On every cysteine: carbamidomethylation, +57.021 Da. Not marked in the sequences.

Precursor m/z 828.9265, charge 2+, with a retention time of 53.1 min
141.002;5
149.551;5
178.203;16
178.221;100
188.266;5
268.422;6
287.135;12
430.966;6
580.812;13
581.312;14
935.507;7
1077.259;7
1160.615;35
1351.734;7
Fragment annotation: 935.51 -> y(7), 1160.62 -> y(9) +PQ, 580.81 -> y(9)(2+), 287.14 -> internal TGQ, 581.31 -> y(9)(2+) M+1
Ranked matches:
1) [Gln->pyro-Glu]-QVTGQPQNASFVK[GG]R, tentative, 60%
Observed mass: 1655.838 Da

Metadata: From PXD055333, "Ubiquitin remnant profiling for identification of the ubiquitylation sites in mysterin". In terms of species, the sample is from Homo sapiens. Recorded for this sample: strain: HEK293T; material: cells; genotype: mysterin RING finger mutant (H4014N) overexpression; extract: K-ε-GG ubiquitin remnant peptide enrichment. Digestion protease: trypsin. How were the spectra acquired? On Orbitrap Fusion Lumos, using HCD.